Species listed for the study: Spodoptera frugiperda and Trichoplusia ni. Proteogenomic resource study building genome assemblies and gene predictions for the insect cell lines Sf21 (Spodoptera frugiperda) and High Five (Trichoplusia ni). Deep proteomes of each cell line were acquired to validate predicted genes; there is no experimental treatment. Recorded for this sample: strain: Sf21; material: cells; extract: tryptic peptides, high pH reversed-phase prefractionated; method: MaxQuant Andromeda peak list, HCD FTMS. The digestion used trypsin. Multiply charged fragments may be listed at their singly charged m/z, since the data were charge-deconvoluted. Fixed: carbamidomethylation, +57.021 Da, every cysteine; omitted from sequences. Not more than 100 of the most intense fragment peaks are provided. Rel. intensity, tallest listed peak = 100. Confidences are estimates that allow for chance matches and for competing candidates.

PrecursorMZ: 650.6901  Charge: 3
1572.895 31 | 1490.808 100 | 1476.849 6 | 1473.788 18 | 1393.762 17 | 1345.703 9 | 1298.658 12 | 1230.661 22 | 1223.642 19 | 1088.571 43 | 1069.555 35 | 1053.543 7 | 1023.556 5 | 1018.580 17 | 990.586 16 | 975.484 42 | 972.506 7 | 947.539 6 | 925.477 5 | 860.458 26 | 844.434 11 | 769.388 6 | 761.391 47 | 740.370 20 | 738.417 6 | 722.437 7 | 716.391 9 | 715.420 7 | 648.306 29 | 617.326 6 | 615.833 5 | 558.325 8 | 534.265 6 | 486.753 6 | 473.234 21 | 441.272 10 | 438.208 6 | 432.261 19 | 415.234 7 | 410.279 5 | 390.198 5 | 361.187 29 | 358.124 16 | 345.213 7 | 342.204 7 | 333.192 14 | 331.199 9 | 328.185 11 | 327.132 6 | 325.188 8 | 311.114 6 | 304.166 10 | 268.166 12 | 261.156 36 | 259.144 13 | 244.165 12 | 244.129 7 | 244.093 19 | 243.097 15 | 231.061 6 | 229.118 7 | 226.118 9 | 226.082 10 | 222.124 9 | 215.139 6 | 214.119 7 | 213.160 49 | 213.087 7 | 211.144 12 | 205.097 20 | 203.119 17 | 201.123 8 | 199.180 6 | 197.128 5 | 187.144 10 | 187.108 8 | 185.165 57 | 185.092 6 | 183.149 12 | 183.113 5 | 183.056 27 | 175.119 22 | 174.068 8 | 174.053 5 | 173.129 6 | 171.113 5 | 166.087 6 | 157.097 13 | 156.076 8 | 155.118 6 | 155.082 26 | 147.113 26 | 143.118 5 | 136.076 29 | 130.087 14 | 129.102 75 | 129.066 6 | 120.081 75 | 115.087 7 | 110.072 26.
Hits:
1. GVFGVPGLGLQRPQAPDNK, 99%
Modifications: none | Chemical formula: C87H140N26O25 | Calculated monoisotopic mass: 1949.0483 Da | Bond coverage: 12 of 18 | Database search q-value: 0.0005 | Measured neutral mass: 1949.048 Da
Fragment ions:
immonium F 120.081
a2 129.102
y1-17 130.087
y1 147.113
b2 157.097
y2-17 244.129
y2 261.156
int(PGL) 268.166
b3 304.166
int(PGLG) 325.188
int(PDN) 327.132
a4 333.192
b4 361.187
y4 473.234
y7 769.388
y8 925.477
y9 1053.543
y11 1223.642
y13 1393.762
y14-17 1473.788
y14 1490.808